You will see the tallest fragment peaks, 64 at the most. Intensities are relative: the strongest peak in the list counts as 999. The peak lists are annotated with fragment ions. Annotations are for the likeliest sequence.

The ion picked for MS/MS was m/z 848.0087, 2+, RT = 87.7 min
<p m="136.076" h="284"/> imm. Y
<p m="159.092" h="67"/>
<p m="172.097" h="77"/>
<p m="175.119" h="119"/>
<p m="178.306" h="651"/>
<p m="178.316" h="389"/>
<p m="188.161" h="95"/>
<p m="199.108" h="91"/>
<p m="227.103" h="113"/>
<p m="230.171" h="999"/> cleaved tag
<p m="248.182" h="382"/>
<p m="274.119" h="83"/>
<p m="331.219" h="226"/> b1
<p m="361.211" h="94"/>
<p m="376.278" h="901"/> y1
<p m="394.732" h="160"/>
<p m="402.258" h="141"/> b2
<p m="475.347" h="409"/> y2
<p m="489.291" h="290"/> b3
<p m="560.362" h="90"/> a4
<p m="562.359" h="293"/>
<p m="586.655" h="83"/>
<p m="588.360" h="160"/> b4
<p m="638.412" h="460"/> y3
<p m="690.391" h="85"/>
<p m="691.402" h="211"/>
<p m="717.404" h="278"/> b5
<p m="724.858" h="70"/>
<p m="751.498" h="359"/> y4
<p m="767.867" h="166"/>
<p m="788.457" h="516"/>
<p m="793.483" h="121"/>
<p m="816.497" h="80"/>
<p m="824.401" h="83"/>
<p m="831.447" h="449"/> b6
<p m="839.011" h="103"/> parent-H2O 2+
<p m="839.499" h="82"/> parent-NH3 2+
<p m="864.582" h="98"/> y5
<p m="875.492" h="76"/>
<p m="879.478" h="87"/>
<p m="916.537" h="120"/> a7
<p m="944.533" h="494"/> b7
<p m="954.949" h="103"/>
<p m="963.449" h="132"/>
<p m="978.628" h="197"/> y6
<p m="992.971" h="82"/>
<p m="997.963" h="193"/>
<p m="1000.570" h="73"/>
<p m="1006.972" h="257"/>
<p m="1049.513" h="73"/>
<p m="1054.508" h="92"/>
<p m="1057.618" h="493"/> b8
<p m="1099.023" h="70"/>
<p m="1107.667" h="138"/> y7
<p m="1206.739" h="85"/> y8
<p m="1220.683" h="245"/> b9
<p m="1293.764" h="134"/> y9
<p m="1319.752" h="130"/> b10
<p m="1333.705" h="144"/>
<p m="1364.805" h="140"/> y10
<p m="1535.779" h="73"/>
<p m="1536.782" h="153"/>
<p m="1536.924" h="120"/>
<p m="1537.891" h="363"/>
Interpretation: [+229.1629]-TASVENLLYVK[+229.1629], probability 0.99
PTMs: a TMT 6/10/11-plex tag on the N-terminus and a TMT 6/10/11-plex tag on K11; Elemental formula: C72[13C]8H133N15[15N]2O22; Theoretical neutral mass: 1694.0020 Da; Precursor mass error: +0.5 ppm; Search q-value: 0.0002; Source protein: Protein XAP5 CIRCADIAN TIMEKEEPER (XCT, Q8H110); Protein's organism: Arabidopsis thaliana; Observed mass: 1694.003 Da

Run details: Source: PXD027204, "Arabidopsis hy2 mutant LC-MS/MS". Species of origin: Arabidopsis thaliana. Sample details: strain: Col-4; material: seedlings; genotype: wild type; medium: half-strength Murashige and Skoog, 1% sucrose, agar; fraction: 5. Proteins were digested with trypsin. The mass spectrometer used was Orbitrap Fusion Lumos, with HCD as the fragmentation method.